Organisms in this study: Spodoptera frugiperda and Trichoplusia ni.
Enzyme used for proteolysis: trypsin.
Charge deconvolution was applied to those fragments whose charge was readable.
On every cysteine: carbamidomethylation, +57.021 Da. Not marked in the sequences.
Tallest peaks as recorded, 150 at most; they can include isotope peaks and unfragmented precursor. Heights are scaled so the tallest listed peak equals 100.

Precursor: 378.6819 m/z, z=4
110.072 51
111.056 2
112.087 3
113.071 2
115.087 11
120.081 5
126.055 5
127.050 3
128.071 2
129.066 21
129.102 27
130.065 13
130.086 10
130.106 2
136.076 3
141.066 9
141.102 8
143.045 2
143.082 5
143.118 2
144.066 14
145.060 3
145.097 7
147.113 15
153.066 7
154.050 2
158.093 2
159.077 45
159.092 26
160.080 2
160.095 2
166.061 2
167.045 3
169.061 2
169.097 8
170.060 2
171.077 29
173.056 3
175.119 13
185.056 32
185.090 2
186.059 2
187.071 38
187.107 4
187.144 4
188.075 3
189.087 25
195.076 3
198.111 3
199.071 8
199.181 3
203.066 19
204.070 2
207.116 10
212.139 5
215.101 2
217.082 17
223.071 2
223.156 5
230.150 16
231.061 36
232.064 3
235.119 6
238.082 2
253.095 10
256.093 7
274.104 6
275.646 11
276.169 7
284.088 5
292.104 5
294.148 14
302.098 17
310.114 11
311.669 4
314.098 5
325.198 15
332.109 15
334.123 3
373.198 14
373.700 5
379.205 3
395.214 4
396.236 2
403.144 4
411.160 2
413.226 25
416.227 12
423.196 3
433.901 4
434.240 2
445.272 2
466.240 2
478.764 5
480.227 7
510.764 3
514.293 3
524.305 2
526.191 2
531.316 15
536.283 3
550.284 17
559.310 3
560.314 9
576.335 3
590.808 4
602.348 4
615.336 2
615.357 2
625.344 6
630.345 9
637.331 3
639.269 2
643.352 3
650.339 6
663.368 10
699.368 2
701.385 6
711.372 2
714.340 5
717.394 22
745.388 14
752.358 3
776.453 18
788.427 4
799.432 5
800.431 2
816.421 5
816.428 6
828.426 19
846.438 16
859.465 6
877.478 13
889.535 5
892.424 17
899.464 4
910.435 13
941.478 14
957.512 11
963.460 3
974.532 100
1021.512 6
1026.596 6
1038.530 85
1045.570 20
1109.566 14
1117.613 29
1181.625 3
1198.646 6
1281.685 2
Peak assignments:
147.113 y1
294.148 y2
480.227 y3
714.340 y5
941.478 y7
1038.530 y8
1109.566 y9
590.808 y10++
217.082 b2
332.109 b3
403.144 b4
129.102 y1-H2O
130.086 y1-NH3
230.150 y2-CH4SO
416.227 y3-CH4SO
650.339 y5-CH4SO
877.478 y7-CH4SO
974.532 y8-CH4SO
1021.512 y8-NH3
1045.570 y9-CH4SO
199.071 b2-H2O
314.098 b3-H2O
189.087 a2
302.098 int. DDA
325.198 int. PAR
396.236 int. APAR
559.310 int. PARPH
745.388 int. PARPHW
110.072 immonium H
112.087 immonium R-NH3
159.092 immonium W
130.106 y1-H2O iso1
160.095 immonium W iso1
Rank 1: TDDAAPARPHWM(+15.99)K 0.99
Modifications: oxidation on M12; Matched intensity: 40%; Bond coverage: 9 of 12; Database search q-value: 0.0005; Organism: Spodoptera frugiperda; Measured neutral mass: 1510.698 Da; Residues whose order the peaks leave open: T1-D2, A7-R8, P9-H10